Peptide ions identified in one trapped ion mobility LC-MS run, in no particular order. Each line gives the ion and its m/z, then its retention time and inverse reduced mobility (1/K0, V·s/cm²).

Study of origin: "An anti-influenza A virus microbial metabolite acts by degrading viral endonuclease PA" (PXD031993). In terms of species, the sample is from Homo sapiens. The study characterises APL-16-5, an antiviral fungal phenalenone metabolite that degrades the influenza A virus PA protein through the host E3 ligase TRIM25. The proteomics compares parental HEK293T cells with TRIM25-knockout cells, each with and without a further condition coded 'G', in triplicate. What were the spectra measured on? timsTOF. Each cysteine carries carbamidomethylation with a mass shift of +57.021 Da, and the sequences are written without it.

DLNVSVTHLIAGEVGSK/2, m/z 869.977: 62.1 min, 1/K0 1.125
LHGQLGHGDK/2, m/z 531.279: 6.3 min, 1/K0 0.887
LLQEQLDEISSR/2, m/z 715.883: 43.4 min, 1/K0 1.005
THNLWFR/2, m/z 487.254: 31.4 min, 1/K0 0.825
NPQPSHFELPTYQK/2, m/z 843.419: 35.9 min, 1/K0 1.079
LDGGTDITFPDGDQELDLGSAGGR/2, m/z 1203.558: 63.0 min, 1/K0 1.260
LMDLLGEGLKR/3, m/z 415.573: 50.1 min, 1/K0 0.775
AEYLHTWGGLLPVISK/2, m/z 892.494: 71.2 min, 1/K0 1.133
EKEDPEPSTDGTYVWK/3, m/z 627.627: 30.1 min, 1/K0 0.834
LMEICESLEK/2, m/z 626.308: 41.9 min, 1/K0 0.942
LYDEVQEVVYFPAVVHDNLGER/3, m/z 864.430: 75.8 min, 1/K0 1.015
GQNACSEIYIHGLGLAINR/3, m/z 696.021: 57.5 min, 1/K0 0.939
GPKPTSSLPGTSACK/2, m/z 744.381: 11.7 min, 1/K0 1.007
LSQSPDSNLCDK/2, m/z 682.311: 13.3 min, 1/K0 0.972
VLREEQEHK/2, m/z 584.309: 6.2 min, 1/K0 0.930
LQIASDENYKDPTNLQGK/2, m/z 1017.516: 31.0 min, 1/K0 1.165
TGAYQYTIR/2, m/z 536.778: 23.6 min, 1/K0 0.851
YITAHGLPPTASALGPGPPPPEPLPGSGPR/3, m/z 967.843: 55.7 min, 1/K0 1.029
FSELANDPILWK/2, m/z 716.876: 64.3 min, 1/K0 1.000
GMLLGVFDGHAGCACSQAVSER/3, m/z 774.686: 53.3 min, 1/K0 0.984
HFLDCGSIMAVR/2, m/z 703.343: 45.5 min, 1/K0 1.001
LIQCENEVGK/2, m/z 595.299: 13.4 min, 1/K0 0.935
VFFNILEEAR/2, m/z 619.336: 71.4 min, 1/K0 0.927
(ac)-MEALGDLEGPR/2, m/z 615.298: 68.9 min, 1/K0 0.977
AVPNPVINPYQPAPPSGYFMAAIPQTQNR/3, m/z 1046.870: 77.8 min, 1/K0 1.084
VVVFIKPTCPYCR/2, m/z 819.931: 41.6 min, 1/K0 1.092
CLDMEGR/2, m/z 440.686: 13.7 min, 1/K0 0.812
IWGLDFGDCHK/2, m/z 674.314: 56.1 min, 1/K0 0.988
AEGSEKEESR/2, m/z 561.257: 0.4 min, 1/K0 0.893
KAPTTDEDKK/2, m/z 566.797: 0.4 min, 1/K0 0.856
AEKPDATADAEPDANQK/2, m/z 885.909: 7.5 min, 1/K0 1.087
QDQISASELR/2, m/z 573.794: 24.8 min, 1/K0 0.907
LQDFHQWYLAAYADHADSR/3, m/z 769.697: 55.7 min, 1/K0 1.014
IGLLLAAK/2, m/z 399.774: 48.1 min, 1/K0 0.769
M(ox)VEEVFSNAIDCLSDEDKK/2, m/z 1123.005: 58.5 min, 1/K0 1.282
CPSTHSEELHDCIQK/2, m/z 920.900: 9.5 min, 1/K0 1.141
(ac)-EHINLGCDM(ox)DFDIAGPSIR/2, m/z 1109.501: 51.4 min, 1/K0 1.204
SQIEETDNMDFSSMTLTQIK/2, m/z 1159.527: 65.1 min, 1/K0 1.260
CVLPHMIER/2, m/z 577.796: 30.5 min, 1/K0 0.932
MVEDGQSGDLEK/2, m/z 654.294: 12.6 min, 1/K0 0.957
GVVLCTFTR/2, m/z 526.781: 40.1 min, 1/K0 0.875
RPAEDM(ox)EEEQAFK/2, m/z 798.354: 11.6 min, 1/K0 1.049
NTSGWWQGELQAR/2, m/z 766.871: 49.6 min, 1/K0 1.018
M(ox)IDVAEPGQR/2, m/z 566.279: 18.1 min, 1/K0 0.869
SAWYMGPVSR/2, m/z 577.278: 45.1 min, 1/K0 0.896